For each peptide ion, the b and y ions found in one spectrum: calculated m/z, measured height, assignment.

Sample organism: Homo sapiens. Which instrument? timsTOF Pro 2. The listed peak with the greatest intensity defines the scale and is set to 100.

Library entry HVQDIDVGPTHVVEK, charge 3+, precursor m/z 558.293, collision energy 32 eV
```text
297.156 ; intensité 64.0 <b5++>
375.224 ; intensité 65.6 <y3>
405.229 ; intensité 69.6 <y7++>
433.740 ; intensité 84.0 <y8++>
474.292 ; intensité 46.4 <y4>
480.220 ; intensité 100.0 <b4>
483.274 ; intensité 84.8 <y9++>
593.304 ; intensité 32.0 <b5>
600.294 ; intensité 67.2 <b11++>
611.351 ; intensité 59.2 <y5>
708.331 ; intensité 72.8 <b6>
712.399 ; intensité 64.0 <y6>
763.884 ; intensité 33.6 <b14++>
807.400 ; intensité 45.6 <b7>
809.452 ; intensité 84.0 <y7>
864.421 ; intensité 61.6 <b8>
866.473 ; intensité 52.8 <y8>
965.541 ; intensité 52.0 <y9>
1080.568 ; intensité 70.4 <y10>
1193.652 ; intensité 48.8 <y11>
1308.679 ; intensité 44.8 <y12>
```

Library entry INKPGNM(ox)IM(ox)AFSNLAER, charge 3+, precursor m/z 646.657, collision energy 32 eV
```text
375.199 ; intensité 39.8 <y3>
488.283 ; intensité 37.6 <y4>
516.254 ; intensité 57.1 <b9++>
602.326 ; intensité 92.5 <y5>
624.346 ; intensité 31.6 <b6>
625.307 ; intensité 100.0 <b11++>
668.823 ; intensité 66.2 <b12++>
689.358 ; intensité 53.4 <y6>
771.382 ; intensité 35.3 <b7>
782.387 ; intensité 79.0 <b14++>
791.871 ; intensité 20.3 <y14++>
836.426 ; intensité 6.8 <y7>
855.919 ; intensité 71.4 <y15++>
884.466 ; intensité 44.4 <b8>
907.463 ; intensité 42.8 <y8>
912.940 ; intensité 32.3 <y16++>
1054.499 ; intensité 40.6 <y9>
1249.607 ; intensité 39.8 <b11>
```

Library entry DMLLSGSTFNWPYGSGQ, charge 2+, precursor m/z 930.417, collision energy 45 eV
```text
204.098 ; intensité 100.0 <y2>
348.151 ; intensité 57.8 <y4>
360.159 ; intensité 41.5 <b3>
473.243 ; intensité 84.4 <b4>
511.215 ; intensité 48.3 <y5>
560.275 ; intensité 91.2 <b5>
608.267 ; intensité 53.1 <y6>
617.296 ; intensité 40.8 <b6>
794.347 ; intensité 32.0 <y7>
908.390 ; intensité 59.2 <y8>
1066.487 ; intensité 67.3 <b10>
1243.538 ; intensité 34.0 <y11>
1252.567 ; intensité 16.3 <b11>
```

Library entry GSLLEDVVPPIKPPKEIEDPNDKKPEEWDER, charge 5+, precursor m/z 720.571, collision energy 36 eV
```text
371.229 ; intensité 32.7 <b4>
608.801 ; intensité 51.2 <y9++>
615.298 ; intensité 13.6 <b6>
714.367 ; intensité 30.9 <b7>
771.863 ; intensité 100.0 <y12++>
829.376 ; intensité 53.1 <y13++>
950.440 ; intensité 32.7 <y15++>
960.406 ; intensité 72.9 <y7>
1014.961 ; intensité 67.9 <y16++>
1029.062 ; intensité 32.7 <b19++>
1077.588 ; intensité 33.3 <b20++>
1176.061 ; intensité 62.4 <y19++>
1296.651 ; intensité 51.9 <y21++>
1542.718 ; intensité 24.7 <y12>
```

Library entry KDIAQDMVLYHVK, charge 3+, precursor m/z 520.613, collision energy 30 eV
```text
278.658 ; intensité 71.1 <b5++>
357.213 ; intensité 81.7 <b3>
383.240 ; intensité 62.0 <y3>
428.250 ; intensité 47.9 <b4>
546.303 ; intensité 45.8 <y4>
556.309 ; intensité 29.6 <b5>
602.313 ; intensité 17.6 <y10++>
659.388 ; intensité 94.4 <y5>
671.336 ; intensité 100.0 <b6>
758.456 ; intensité 55.6 <y6>
802.376 ; intensité 47.2 <b7>
889.496 ; intensité 33.1 <y7>
901.445 ; intensité 22.5 <b8>
1004.523 ; intensité 32.4 <y8>
1014.529 ; intensité 45.8 <b9>
1203.619 ; intensité 36.6 <y10>
```

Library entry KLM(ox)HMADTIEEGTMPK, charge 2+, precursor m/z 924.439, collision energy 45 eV
```text
244.166 ; intensité 100.0 <y2>
476.254 ; intensité 58.0 <y4>
526.281 ; intensité 78.4 <b4>
533.275 ; intensité 55.7 <y5>
657.321 ; intensité 51.1 <b5>
791.360 ; intensité 96.6 <y7>
843.385 ; intensité 56.8 <b7>
904.444 ; intensité 56.8 <y8>
1005.492 ; intensité 13.6 <y9>
1186.559 ; intensité 27.3 <b10>
1191.556 ; intensité 12.5 <y11>
```

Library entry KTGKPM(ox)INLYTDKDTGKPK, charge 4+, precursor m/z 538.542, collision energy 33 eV
```text
244.166 ; intensité 3.8 <y2>
287.171 ; intensité 10.9 <b3>
372.261 ; intensité 5.4 <y3>
429.282 ; intensité 34.3 <y4>
443.744 ; intensité 11.7 <b8++>
444.743 ; intensité 41.4 <y8++>
495.267 ; intensité 28.0 <y9++>
500.286 ; intensité 100.0 <b9++>
530.330 ; intensité 86.6 <y5>
576.798 ; intensité 32.6 <y10++>
645.357 ; intensité 34.7 <y6>
659.354 ; intensité 8.8 <b6>
690.362 ; intensité 56.1 <y12++>
773.452 ; intensité 34.3 <y7>
820.422 ; intensité 33.1 <y14++>
868.948 ; intensité 32.2 <y15++>
886.482 ; intensité 19.3 <b8>
888.479 ; intensité 16.7 <y8>
989.526 ; intensité 25.1 <y9>
1152.589 ; intensité 32.2 <y10>
```

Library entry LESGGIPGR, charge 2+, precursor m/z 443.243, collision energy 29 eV
```text
243.134 ; intensité 42.1 <b2>
329.193 ; intensité 57.9 <y3>
499.299 ; intensité 46.9 <y5>
556.320 ; intensité 45.5 <y6>
643.352 ; intensité 100.0 <y7>
772.395 ; intensité 62.7 <y8>
```

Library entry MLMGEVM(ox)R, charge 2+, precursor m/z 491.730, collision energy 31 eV
```text
322.154 ; intensité 32.8 <y2>
376.172 ; intensité 100.0 <b3>
421.223 ; intensité 24.1 <y3>
607.287 ; intensité 32.3 <y5>
738.327 ; intensité 47.7 <y6>
851.411 ; intensité 23.6 <y7>
```

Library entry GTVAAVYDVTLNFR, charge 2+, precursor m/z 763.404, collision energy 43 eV
```text
549.314 ; intensité 89.6 <y4>
749.430 ; intensité 100.0 <y6>
864.457 ; intensité 82.8 <y7>
1027.521 ; intensité 82.8 <y8>
1126.589 ; intensité 62.1 <y9>
1197.626 ; intensité 37.9 <y10>
```